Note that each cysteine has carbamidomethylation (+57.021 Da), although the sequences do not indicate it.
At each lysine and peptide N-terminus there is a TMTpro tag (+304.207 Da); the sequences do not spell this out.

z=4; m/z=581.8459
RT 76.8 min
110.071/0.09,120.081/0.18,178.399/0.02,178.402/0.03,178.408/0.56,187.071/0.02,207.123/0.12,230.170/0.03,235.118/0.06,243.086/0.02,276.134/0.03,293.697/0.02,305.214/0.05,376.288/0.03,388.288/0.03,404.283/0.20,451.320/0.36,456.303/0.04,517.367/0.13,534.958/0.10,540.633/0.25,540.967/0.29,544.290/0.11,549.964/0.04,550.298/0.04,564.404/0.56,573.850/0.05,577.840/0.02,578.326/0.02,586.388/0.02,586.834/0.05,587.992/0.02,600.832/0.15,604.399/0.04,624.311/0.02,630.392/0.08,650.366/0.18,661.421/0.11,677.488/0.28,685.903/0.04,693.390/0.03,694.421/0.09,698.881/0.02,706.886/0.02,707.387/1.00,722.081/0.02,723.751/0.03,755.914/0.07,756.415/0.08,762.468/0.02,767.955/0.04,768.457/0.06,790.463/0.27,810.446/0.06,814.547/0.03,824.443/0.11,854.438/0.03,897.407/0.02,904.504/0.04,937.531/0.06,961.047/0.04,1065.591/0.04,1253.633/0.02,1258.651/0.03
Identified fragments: none made
Proposed sequence: unidentified

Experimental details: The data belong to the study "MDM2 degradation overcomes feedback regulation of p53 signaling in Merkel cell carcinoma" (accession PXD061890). Origin (species): Homo sapiens. Digest: trypsin. Which instrument and fragmentation? Orbitrap Fusion Lumos and HCD.